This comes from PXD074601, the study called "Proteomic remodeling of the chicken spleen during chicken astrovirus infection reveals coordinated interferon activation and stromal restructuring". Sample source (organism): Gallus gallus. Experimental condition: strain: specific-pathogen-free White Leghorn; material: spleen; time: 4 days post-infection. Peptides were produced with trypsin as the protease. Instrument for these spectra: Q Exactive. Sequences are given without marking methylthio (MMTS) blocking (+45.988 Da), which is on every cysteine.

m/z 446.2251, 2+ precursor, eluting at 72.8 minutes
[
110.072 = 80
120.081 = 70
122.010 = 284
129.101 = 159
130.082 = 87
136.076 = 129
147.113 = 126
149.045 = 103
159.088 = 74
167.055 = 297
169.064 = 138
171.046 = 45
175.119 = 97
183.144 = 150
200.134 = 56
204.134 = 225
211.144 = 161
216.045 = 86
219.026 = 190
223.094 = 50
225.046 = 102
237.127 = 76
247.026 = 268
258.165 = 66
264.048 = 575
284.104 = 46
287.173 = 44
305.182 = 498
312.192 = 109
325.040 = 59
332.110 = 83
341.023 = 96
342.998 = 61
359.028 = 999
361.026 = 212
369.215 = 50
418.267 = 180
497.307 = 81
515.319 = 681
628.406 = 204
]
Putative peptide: CNLPLTGK (high, 99%)
Mods: only the fixed ones
Elemental formula: C37H66N10O11S2
Calculated monoisotopic mass: 890.4354 Da
Explained intensity: 49%
Cleavages seen: 6 of 7
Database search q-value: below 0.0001
Protein: Succinyl-CoA:3-ketoacid-coenzyme A transferase (OXCT1, Q5F3M8)
Residues: 455-462
Species: Gallus gallus
Fragment ions:
[
110.072 = 80 = ?
120.081 = 70 = ?
122.010 = 284 = a1
129.101 = 159 = y1-H2O
130.082 = 87 = ?
136.076 = 129 = ?
147.113 = 126 = y1
149.045 = 103 = ?
159.088 = 74 = ?
167.055 = 297 = ?
169.064 = 138 = ?
171.046 = 45 = ?
175.119 = 97 = ?
183.144 = 150 = ?
200.134 = 56 = ?
204.134 = 225 = y2
211.144 = 161 = internal-LP
216.045 = 86 = ?
219.026 = 190 = ?
223.094 = 50 = ?
225.046 = 102 = ?
237.127 = 76 = ?
247.026 = 268 = ?
258.165 = 66 = y5^2+
264.048 = 575 = b2
284.104 = 46 = ?
287.173 = 44 = y3-H2O
305.182 = 498 = y3
312.192 = 109 = internal-PLT
325.040 = 59 = ?
332.110 = 83 = ?
341.023 = 96 = ?
342.998 = 61 = ?
359.028 = 999 = ?
361.026 = 212 = ?
369.215 = 50 = internal-PLTG
418.267 = 180 = y4
497.307 = 81 = y5-H2O
515.319 = 681 = y5
628.406 = 204 = y6
]